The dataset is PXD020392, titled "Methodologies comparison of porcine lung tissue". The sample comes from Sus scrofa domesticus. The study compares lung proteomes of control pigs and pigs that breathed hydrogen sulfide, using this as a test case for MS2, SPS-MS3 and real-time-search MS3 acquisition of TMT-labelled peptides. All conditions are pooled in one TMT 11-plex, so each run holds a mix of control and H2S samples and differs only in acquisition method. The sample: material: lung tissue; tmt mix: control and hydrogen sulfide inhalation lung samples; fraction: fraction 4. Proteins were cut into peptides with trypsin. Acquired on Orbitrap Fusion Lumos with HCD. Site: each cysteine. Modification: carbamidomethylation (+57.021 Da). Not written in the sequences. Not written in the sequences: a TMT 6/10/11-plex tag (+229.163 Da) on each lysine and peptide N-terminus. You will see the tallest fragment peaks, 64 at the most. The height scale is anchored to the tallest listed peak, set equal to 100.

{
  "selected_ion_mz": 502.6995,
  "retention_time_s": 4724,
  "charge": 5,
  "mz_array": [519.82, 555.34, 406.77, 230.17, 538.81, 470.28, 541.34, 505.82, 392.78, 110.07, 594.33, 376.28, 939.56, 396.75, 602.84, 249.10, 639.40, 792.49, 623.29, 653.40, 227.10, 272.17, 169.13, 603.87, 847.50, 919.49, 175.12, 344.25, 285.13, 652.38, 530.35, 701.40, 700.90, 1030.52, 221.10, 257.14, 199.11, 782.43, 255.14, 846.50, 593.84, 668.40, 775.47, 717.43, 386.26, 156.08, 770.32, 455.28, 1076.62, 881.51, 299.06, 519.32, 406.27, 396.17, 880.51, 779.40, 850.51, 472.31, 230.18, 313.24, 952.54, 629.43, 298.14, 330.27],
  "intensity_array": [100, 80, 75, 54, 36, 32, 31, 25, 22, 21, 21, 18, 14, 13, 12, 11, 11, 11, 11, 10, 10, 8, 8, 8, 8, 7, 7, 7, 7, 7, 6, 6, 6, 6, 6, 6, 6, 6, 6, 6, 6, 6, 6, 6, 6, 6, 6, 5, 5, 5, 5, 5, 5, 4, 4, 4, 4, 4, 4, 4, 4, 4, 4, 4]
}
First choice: PQKPEAPVQHFYKPR, 99%
Molecular formula: C109[13C]12H188N27[15N]3O27
Mass error: +1.5 ppm
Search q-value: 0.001
Observed mass: 2508.461 Da
Peaks accounted for: 519.82: b5^2; 555.34: b6^2; 406.77: b3^2; 230.17: cleaved tag; 538.81: y6^2; 470.28: y5^2; 110.07: immonium H; 594.33: y7-NH3^2; 939.56: y5; 396.75: y4^2; 602.84: y7^2; 792.49: y4; 653.40: b8^2; 227.10: internal-PE; 272.17: y2; 603.87: b7^2; 175.12: y1; 285.13: internal-HF; 652.38: y8^2; 701.40: y9^2 isotope; 700.90: y9^2; 257.14: internal-HF-CO; 199.11: internal-PE-CO; 255.14: y2-NH3; 668.40: internal-FYK; 775.47: y4-NH3; 717.43: b9^2; 455.28: b2; 1076.62: y6; 629.43: y3; 298.14: internal-PEA